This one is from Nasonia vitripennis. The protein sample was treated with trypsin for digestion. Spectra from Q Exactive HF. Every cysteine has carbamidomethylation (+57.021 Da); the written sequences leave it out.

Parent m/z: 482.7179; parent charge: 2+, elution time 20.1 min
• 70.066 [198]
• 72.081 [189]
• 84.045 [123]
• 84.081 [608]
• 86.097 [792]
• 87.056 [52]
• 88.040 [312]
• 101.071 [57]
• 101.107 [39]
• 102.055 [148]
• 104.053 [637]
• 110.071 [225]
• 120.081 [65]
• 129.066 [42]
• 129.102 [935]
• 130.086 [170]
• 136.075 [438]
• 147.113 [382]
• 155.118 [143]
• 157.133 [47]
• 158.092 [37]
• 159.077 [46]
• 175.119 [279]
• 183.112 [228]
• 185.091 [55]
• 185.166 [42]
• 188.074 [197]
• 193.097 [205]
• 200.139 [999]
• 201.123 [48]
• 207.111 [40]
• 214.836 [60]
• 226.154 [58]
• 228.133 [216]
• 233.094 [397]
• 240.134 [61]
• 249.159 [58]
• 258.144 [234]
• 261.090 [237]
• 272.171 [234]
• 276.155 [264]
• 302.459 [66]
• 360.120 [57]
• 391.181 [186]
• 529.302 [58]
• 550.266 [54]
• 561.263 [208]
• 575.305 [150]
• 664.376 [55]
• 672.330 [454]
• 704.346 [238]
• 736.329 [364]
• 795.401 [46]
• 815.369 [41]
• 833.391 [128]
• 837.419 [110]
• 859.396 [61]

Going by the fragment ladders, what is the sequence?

The precursor appears at m/z 482.7179 with charge 2+; its neutral mass is 963.421 Da.

Reading the y ions from the C-terminus, with water plus a proton (19.018) as the start:
y1 147.113: +128.095 = K
y2 276.155: +129.042 = E
y3 391.181: +115.026 = D
y5 575.305: +184.124 = possibly A + L/I (order not shown)
y6 704.346: +129.041 = E
y7 833.391: +129.045 = E
Last y -> MH+ (whole peptide): 131.04 = M

Sequence with mass gaps: MEE[184.124]DEK.

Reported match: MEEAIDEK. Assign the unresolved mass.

184.124 = AI (calculated 184.121)
Peptide mass: 963.422 Da (calculated).

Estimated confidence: 99%
Interpreted peaks: {"y1-H2O": 129.102, "Imm-L/I": 86.097, "Imm-M": 104.053, "Imm-K-NH3": 84.081, "a2": 233.094, "y1": 147.113, "Imm-D": 88.040, "y2": 276.155, "y6": 704.346, "b2": 261.090, "y2-H2O": 258.144, "y3": 391.181, "y1-NH3": 130.086, "y5": 575.305, "Imm-E": 102.055, "y7": 833.391, "Imm-E-H2O": 84.045, "Imm-K": 101.107}